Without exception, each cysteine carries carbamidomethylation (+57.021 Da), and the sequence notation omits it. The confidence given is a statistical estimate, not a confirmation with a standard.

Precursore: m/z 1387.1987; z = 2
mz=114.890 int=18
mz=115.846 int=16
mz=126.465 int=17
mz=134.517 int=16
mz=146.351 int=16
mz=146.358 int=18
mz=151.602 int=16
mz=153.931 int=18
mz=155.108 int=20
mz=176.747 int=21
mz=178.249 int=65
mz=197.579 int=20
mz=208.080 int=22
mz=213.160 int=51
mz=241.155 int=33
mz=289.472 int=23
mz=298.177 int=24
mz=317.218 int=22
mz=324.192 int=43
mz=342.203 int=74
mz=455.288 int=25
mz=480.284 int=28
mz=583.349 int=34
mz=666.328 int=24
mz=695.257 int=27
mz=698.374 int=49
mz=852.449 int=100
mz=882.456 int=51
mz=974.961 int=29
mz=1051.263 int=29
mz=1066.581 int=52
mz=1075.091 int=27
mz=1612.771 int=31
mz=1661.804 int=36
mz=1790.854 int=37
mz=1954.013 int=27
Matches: {"[+26.0157]-TLTLQDATIEGDIM[+15.9949]YAISSDIYGLK": 0.40}
Observed mass: 2772.383 Da
Fragment matches:
m/z 317.218: y3
m/z 480.284: y4
m/z 882.456: y8
m/z 1066.581: y10
m/z 1661.804: y15
m/z 1790.854: y16
m/z 241.155: b2
m/z 342.203: b3
m/z 455.288: b4
m/z 583.349: b5
m/z 698.374: b6
m/z 324.192: b3-H2O
m/z 852.449: b8-H2O
m/z 213.160: a2

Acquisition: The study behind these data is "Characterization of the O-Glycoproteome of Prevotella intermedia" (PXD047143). The sample analysed here came from Prevotella intermedia ATCC 25611 = DSM 20706. Experimental condition: strain: ATCC 25611. Protease for the digest: trypsin. MS used: Orbitrap Fusion Lumos.